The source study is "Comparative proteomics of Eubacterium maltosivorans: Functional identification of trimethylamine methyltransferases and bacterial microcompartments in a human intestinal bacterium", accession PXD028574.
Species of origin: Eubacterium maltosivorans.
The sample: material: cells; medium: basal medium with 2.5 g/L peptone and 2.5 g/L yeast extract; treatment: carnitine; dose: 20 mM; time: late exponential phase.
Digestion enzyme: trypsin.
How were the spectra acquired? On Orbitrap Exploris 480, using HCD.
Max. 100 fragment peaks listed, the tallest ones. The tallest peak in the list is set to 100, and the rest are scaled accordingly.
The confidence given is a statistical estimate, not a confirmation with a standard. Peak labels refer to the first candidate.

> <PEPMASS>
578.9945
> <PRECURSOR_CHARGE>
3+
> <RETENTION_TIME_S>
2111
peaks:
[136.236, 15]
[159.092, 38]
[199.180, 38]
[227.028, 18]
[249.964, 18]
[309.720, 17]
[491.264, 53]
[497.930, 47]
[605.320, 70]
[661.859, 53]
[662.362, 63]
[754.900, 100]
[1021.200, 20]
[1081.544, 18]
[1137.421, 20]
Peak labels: [(491.26, "y8++"), (605.32, "y10++ +LD"), (661.86, "y11++ +I"), (754.90, "y12++ +W"), (199.18, "a2"), (159.09, "immonium W"), (662.36, "y11++ 13C")]
Leading candidate: LLWILDHVEGVRER
Assignment confidence: good, 90%
Mods: none
Chemical formula: C79H127N23O21
Calculated mass: 1733.9577 Da
Mass error: +2.3 ppm
Cleavages seen: 4 of 13
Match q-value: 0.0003
Precursor neutral mass: 1733.962 Da